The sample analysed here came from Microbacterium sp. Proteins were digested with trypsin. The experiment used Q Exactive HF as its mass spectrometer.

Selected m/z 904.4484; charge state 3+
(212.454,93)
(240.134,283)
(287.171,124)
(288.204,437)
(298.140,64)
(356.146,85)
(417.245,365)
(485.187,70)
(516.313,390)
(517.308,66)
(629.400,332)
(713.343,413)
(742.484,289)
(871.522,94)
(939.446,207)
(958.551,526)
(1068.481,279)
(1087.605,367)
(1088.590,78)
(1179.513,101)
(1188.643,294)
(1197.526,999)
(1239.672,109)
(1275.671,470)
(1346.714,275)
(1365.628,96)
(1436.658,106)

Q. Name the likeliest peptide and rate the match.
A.
1. KGTPAEEPEEEPAASTESELLVEIR, 99%

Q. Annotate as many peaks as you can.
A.
288.204  y2
417.245  y3
516.313  y4
629.400  y5
742.484  y6
871.522  y7
958.551  y8
1087.605  y9
1188.643  y10
1275.671  y11
1346.714  y12
287.171  b3
713.343  b7
939.446  b9
1068.481  b10
1197.526  b11
1365.628  b13
1436.658  b14
1179.513  b11-H2O
240.134  internal-PAA
298.140  internal-PAE
356.146  internal-EEP
485.187  internal-EEPE